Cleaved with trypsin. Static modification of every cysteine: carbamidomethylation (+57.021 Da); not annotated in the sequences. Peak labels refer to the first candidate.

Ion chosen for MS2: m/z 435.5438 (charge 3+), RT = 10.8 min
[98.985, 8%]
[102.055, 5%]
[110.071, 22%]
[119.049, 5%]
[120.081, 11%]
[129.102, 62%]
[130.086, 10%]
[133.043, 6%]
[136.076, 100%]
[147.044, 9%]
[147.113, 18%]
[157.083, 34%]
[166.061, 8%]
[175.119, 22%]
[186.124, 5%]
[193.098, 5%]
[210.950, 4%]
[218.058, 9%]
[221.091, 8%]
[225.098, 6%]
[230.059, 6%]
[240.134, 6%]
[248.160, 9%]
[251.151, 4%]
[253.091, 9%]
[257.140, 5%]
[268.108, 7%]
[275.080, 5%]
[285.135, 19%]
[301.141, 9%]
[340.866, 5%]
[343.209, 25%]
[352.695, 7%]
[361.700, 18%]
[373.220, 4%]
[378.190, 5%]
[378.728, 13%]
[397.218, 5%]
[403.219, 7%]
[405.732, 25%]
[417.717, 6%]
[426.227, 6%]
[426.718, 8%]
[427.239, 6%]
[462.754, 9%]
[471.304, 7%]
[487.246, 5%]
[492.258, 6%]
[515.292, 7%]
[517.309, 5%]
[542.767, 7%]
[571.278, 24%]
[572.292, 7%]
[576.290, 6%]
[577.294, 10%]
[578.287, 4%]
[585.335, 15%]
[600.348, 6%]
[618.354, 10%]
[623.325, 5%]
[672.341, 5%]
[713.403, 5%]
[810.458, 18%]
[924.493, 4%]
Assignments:
y1: 175.119
y3: 343.209
y4: 471.304
y6: 713.403
y7: 810.458
y7++: 405.732
y8: 924.493
y8++: 462.754
y9++: 542.767
y10++: 571.278
b2: 221.091
y7-NH3++: 397.218
a2: 193.098
C(cam) immonium: 133.043
Y immonium: 136.076
Candidates:
- YGCNPNQKPAR: confident
Elemental formula: C54H85N19O17S | Cleavages seen: 8 of 10 | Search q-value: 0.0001